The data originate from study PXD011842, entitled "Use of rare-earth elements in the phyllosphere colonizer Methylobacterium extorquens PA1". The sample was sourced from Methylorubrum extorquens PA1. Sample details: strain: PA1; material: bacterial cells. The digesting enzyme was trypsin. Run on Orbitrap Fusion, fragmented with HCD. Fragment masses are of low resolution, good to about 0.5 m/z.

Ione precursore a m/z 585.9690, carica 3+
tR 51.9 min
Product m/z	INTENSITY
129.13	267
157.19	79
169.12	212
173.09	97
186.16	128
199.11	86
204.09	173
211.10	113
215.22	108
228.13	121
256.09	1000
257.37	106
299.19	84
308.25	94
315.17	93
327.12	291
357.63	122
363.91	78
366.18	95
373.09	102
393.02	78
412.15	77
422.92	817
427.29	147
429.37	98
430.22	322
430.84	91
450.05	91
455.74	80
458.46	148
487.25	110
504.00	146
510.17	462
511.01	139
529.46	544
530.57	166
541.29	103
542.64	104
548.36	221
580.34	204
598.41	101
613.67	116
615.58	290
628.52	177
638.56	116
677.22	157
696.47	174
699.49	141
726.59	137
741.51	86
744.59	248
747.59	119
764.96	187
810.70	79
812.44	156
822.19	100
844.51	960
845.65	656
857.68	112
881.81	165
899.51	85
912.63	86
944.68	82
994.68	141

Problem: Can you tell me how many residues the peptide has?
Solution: 16 residues.

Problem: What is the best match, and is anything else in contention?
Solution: IDHDFIASLEGKPEGK (secure, 99%)

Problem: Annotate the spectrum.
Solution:
129.13	y1-H2O
186.16	y2-H2O
204.09	y2
363.91	y7-H2O 2+
366.18	b3
412.15	y4-H2O
429.37	y8 2+
430.22	y4
510.17	y14 3+
580.34	precursor-H2O 3+
598.41	y6-NH3
615.58	y6
628.52	b5
638.56	y12 2+
741.51	b6
744.59	y7
812.44	b7
822.19	y15 2+
857.68	y8
899.51	b8
944.68	y9

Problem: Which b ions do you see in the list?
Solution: b3, b5, b6, b7 and b8.

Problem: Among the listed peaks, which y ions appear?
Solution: y2, y4, y6, y7, y8, y9, y12, y14 and y15.